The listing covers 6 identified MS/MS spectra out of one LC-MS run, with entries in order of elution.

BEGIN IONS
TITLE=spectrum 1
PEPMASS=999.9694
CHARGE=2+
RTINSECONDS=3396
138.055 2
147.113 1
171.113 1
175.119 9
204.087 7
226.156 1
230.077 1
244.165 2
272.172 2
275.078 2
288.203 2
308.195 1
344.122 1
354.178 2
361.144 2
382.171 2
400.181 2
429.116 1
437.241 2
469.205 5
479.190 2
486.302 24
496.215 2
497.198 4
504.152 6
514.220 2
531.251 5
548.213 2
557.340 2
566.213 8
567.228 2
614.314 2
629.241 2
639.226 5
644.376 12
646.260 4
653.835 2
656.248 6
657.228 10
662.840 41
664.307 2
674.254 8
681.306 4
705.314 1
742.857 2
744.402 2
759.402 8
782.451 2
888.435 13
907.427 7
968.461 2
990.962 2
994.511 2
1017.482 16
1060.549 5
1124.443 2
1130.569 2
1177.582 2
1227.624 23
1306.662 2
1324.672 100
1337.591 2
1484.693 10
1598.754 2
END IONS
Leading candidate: GIGGDNC(+57.02)PPLEEDSAPTLR with an M+1 precursor 99%
Explained peaks: 171.113 -> b2; 175.119 -> y1; 230.077 -> internal DN; 275.078 -> internal NC(+57.02); 288.203 -> y2; 308.195 -> internal PPL; 344.122 -> internal GGDN; 382.171 -> b5-H2O; 400.181 -> b5; 437.241 -> internal PPLE; 486.302 -> y4; 496.215 -> b6-H2O; 497.198 -> b6-NH3; 514.220 -> b6; 557.340 -> y5; 614.314 -> y11++; 644.376 -> y6; 646.260 -> a7; 653.835 -> y12-H2O++; 656.248 -> b7-H2O; 657.228 -> b7-NH3; 662.840 -> y12++; 674.254 -> b7; 681.306 -> internal PPLEED; 742.857 -> y13++; 759.402 -> y7; 888.435 -> y8; 990.962 -> precursor-NH3++; 1017.482 -> y9; 1130.569 -> y10; 1227.624 -> y11; 1306.662 -> y12-H2O; 1324.672 -> y12; 1484.693 -> y13; 1598.754 -> y14

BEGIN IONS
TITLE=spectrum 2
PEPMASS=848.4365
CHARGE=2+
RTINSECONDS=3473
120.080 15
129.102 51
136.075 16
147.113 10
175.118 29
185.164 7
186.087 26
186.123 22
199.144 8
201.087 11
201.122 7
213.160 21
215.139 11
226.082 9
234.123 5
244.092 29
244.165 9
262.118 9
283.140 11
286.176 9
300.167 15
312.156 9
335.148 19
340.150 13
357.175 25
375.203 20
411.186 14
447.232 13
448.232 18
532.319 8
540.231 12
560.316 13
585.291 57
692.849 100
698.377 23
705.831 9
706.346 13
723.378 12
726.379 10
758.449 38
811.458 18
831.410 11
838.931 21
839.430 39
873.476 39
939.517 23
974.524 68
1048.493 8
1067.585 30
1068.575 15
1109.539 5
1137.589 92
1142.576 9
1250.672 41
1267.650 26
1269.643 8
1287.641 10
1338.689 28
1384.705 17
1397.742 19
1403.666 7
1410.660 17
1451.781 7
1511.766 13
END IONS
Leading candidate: QDIAEAQQLIHIC(+57.02)R with an M+1 precursor 99%
Explained peaks: 175.118 -> y1; 226.082 -> b2-H2O; 244.092 -> b2; 335.148 -> y2; 340.150 -> b3-NH3; 357.175 -> b3; 411.186 -> b4-NH3; 448.232 -> y3; 540.231 -> b5-NH3; 585.291 -> y4; 698.377 -> y5; 811.458 -> y6; 838.931 -> precursor-H2O++; 839.430 -> precursor-H2O++ isotope; 939.517 -> y7; 1267.650 -> y10; 1338.689 -> y11; 1451.781 -> y12

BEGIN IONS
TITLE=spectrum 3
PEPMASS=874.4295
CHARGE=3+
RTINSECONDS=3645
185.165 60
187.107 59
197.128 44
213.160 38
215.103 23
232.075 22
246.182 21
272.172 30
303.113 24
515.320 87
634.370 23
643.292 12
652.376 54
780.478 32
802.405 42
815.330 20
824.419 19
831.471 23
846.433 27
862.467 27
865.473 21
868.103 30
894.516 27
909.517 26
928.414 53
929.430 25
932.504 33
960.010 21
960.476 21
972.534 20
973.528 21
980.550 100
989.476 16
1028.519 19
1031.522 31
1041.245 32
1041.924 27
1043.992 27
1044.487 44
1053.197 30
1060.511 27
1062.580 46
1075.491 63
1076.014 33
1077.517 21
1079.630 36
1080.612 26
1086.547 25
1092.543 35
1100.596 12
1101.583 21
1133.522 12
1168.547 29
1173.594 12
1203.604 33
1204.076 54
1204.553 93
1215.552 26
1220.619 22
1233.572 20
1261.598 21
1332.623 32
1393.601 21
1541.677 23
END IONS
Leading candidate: DVSFDHNLFGTC(+57.02)FVAEKHPATVK with an M+2 precursor 99%
Explained peaks: 187.107 -> a2; 215.103 -> b2; 246.182 -> y2; 515.320 -> y5; 634.370 -> y6-H2O; 652.376 -> y6; 780.478 -> y7; 815.330 -> b7; 846.433 -> y15++; 909.517 -> y8; 928.414 -> b8; 960.010 -> y17++; 980.550 -> y9; 1028.519 -> y18++; 1043.992 -> b18-H2O++; 1044.487 -> b18-NH3++; 1062.580 -> y10-NH3; 1075.491 -> b9; 1077.517 -> y19-NH3++; 1079.630 -> y10; 1215.552 -> b11-H2O; 1233.572 -> b11; 1393.601 -> b12

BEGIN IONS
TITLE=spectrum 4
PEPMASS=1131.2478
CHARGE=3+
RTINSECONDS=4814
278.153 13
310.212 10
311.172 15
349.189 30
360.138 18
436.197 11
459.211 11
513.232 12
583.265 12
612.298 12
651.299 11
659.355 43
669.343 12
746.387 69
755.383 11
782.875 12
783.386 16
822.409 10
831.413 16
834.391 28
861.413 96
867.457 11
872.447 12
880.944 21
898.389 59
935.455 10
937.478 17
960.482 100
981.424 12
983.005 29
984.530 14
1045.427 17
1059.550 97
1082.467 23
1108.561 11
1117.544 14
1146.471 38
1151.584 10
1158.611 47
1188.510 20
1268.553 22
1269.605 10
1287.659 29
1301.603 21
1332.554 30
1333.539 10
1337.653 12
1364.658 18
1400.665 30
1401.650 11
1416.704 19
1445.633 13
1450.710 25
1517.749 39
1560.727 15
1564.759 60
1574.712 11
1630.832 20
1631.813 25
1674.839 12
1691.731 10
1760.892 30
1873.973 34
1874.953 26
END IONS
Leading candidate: TVSNEVDLGVHGEINPVITEEVVVDSPNVAMK with an M+1 precursor 99%
Explained peaks: 278.153 -> y2; 310.212 -> internal PVI; 311.172 -> internal NPV; 349.189 -> y3; 360.138 -> internal TEE; 459.211 -> internal TEEV; 513.232 -> b5-H2O; 612.298 -> b6-H2O; 659.355 -> y6; 669.343 -> internal PVITEE; 746.387 -> y7; 782.875 -> b15++; 822.409 -> b16-H2O++; 831.413 -> b16++; 861.413 -> y8; 880.944 -> b17++; 937.478 -> b18++; 960.482 -> y9; 1059.550 -> y10; 1158.611 -> y11; 1287.659 -> y12; 1416.704 -> y13; 1450.710 -> b14; 1517.749 -> y14; 1564.759 -> b15; 1630.832 -> y15; 1760.892 -> b17; 1873.973 -> b18

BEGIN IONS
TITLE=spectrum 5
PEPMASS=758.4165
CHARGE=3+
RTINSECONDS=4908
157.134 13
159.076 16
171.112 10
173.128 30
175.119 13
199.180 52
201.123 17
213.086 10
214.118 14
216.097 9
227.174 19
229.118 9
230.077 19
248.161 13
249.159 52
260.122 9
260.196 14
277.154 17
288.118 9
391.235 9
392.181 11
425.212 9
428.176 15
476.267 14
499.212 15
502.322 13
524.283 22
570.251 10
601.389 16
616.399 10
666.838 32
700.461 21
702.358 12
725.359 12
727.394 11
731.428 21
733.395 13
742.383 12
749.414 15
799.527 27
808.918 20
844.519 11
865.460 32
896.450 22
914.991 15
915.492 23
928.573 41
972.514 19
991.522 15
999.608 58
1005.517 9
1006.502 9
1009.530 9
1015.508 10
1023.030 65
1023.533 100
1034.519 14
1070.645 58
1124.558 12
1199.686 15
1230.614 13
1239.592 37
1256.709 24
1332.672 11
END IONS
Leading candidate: LITDVINNINRPVAFDAVMR with an M+2 precursor 90%
Explained peaks: 175.119 -> y1; 199.180 -> a2; 227.174 -> b2; 476.267 -> y4; 808.918 -> y14++; 865.460 -> y15++; 914.991 -> y16++; 915.492 -> y16++ isotope; 972.514 -> y17++; 1005.517 -> y9; 1023.030 -> y18++; 1023.533 -> y18++ isotope

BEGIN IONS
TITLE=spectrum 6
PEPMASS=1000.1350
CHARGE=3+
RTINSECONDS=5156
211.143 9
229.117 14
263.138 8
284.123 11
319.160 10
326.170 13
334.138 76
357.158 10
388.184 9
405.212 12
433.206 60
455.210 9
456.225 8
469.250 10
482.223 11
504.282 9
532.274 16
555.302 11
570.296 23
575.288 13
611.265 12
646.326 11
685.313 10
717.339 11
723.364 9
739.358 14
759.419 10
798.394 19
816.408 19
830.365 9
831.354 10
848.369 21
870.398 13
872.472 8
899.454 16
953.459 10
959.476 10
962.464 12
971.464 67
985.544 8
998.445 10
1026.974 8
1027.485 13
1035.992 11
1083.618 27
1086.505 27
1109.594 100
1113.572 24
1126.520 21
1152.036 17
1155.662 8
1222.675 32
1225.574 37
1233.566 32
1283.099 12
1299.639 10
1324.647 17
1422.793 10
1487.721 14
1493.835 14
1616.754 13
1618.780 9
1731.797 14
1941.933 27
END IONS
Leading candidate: GFEVVYMTEPIDEYVVQQMKEYDGK with an M+1 precursor 99%
Explained peaks: 211.143 -> internal PI; 229.117 -> internal EV; 263.138 -> internal VY; 319.160 -> y3; 326.170 -> internal PID; 334.138 -> b3; 405.212 -> a4; 433.206 -> b4; 455.210 -> internal EPID; 482.223 -> y4; 504.282 -> a5; 532.274 -> b5; 611.265 -> y5; 717.339 -> internal PIDEYV; 739.358 -> y6; 870.398 -> y7; 962.464 -> y16-H2O++; 971.464 -> y16++; 998.445 -> y8; 1026.974 -> y17-H2O++; 1027.485 -> y17-NH3++; 1035.992 -> y17++; 1086.505 -> y18++; 1126.520 -> y9; 1152.036 -> y19++; 1225.574 -> y10; 1233.566 -> y20++; 1283.099 -> y21++; 1324.647 -> y11; 1487.721 -> y12; 1616.754 -> y13; 1731.797 -> y14; 1941.933 -> y16

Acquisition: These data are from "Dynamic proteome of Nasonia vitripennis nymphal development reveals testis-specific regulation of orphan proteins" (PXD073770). The sample is from Nasonia vitripennis. Proteins were subjected to digestion with trypsin. Mass spectrometer used: Q Exactive HF.